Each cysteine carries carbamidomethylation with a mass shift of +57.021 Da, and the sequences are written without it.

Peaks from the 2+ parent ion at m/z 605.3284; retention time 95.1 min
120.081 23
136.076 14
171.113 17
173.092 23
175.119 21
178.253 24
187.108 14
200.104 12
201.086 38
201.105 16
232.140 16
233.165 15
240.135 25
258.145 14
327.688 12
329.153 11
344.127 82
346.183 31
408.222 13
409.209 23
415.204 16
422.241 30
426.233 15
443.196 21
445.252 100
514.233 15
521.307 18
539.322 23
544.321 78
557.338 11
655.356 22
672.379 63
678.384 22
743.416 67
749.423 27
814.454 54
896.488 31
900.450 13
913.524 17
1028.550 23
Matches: {"AEIFAGLVFDK": "confident"}
Modifications: none
Chemical formula: C58H88N12O16
Monoisotopic mass: 1208.6441 Da
Intensity explained: 17%
Bonds covered: 5 of 10
Measured neutral mass: 1208.642 Da
Fragment assignments:
120.081 23 immonium F
136.076 14 none
171.113 17 none
173.092 23 a2+
175.119 21 none
178.253 24 none
187.108 14 none
200.104 12 none
201.086 38 b2+
201.105 16 none
232.140 16 none
233.165 15 none
240.135 25 none
258.145 14 none
327.688 12 none
329.153 11 none
344.127 82 none
346.183 31 none
408.222 13 none
409.209 23 y3+
415.204 16 none
422.241 30 none
426.233 15 none
443.196 21 none
445.252 100 none
514.233 15 none
521.307 18 none
539.322 23 none
544.321 78 none
557.338 11 none
655.356 22 none
672.379 63 none
678.384 22 y6+
743.416 67 none
749.423 27 y7+
814.454 54 none
896.488 31 y8+
900.450 13 none
913.524 17 none
1028.550 23 none

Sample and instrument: The analysed material came from Moorella thermoacetica ATCC 39073. Sample details: strain: ATCC 39073. Proteolytic enzyme: trypsin. The instrument was Orbitrap Fusion Lumos, and the fragmentation method was HCD.